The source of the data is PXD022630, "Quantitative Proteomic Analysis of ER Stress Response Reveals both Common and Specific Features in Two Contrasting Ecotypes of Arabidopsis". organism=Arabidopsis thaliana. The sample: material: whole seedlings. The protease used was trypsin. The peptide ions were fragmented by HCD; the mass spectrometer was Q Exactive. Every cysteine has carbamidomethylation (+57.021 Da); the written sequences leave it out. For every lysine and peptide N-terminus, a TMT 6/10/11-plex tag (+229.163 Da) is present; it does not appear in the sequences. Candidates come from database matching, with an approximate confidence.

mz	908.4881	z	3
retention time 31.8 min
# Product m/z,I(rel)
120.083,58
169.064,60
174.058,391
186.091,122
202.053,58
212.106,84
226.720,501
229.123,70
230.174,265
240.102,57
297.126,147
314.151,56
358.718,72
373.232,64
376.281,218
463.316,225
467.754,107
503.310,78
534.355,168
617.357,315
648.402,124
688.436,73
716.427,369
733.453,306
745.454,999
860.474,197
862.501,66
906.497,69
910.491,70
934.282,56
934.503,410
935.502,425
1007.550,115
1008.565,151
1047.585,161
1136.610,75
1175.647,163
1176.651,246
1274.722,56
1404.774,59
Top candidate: ATTNVW(diox)LQVEGQQFDPNASK
Reliability: fairly confident, 90%
Modified residues: dioxidation on W6; Chemical formula: C114[13C]8H189N29[15N]2O39; Calculated monoisotopic mass: 2722.3968 Da; Mass error: +16.8 ppm; Explained intensity: 67%; Observed mass: 2722.442 Da
Peak annotations:
120.083 F immonium
186.091 internal GQ
212.106 internal PN
229.123 internal VE
230.174 tag ion
314.151 internal GQQ
373.232 y5(2+)
376.281 y1
463.316 y2
503.310 b3
534.355 y3
617.357 b4
648.402 y4
688.436 a5
716.427 b5
745.454 y5
860.474 y6
906.497 a6
934.503 b6
935.502 b6+i
1007.550 y7
1047.585 b7
1175.647 b8
1274.722 b9